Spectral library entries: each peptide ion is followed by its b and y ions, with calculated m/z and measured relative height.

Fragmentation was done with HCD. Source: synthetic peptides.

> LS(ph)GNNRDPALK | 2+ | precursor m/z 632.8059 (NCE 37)
<peaks>
[147.11, 410] (y1)
[260.20, 390] (y2)
[331.23, 90] (y3)
[428.29, 1000] (y4)
[492.76, 40] (y9^2+)
[543.31, 20] (y5)
[699.41, 10] (y6)
[813.46, 10] (y7)
[927.50, 10] (y8)
[984.52, 20] (y9)
</peaks>

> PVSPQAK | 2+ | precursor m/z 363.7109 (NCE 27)
<peaks>
[147.11, 90] (y1)
[197.13, 210] (b2)
[218.15, 90] (y2)
[284.16, 80] (b3)
[346.21, 60] (y3)
[443.26, 390] (y4)
[509.27, 30] (b5)
[530.29, 1000] (y5)
[580.31, 20] (b6)
[629.36, 460] (y6)
</peaks>

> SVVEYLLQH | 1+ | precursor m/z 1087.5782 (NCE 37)
<peaks>
[156.08, 1000] (y1)
[187.11, 690] (b2)
[284.14, 110] (y2)
[286.18, 660] (b3)
[415.22, 720] (b4)
[510.30, 90] (y4)
[578.28, 190] (b5)
[673.37, 70] (y5)
[691.37, 50] (b6)
</peaks>

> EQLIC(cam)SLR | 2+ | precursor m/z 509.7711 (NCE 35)
<peaks>
[175.12, 350] (y1)
[258.11, 180] (b2)
[268.14, 20] (y4^2+)
[288.20, 100] (y2)
[324.68, 20] (y5^2+)
[371.19, 30] (b3)
[375.24, 220] (y3)
[535.27, 1000] (y4)
[648.35, 560] (y5)
[761.43, 490] (y6)
[889.49, 30] (y7)
</peaks>

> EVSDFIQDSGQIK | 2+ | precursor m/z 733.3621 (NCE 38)
<peaks>
[147.11, 428] (y1)
[229.12, 536] (b2)
[260.20, 500] (y2)
[316.15, 36] (b3)
[388.26, 143] (y3)
[431.18, 143] (b4)
[445.28, 464] (y4)
[532.31, 1000] (y5)
[578.25, 71] (b5)
[647.34, 643] (y6)
[775.39, 536] (y7)
[888.48, 464] (y8)
[1035.55, 179] (y9)
[1150.57, 71] (y10)
[1237.61, 214] (y11)
</peaks>

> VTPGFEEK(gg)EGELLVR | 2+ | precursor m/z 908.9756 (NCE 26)
<peaks>
[175.12, 20] (y1)
[201.12, 20] (b2)
[274.19, 10] (y2)
[387.27, 10] (y3)
[500.36, 20] (y4)
[686.42, 30] (y6)
[731.88, 20] (y11^2+)
[760.39, 20] (y12^2+)
[808.92, 1000] (y13^2+)
[815.46, 30] (y7)
[859.44, 70] (y14^2+)
[1057.60, 20] (y8)
[1186.64, 30] (y9)
[1315.69, 30] (y10)
[1616.83, 20] (y13)
</peaks>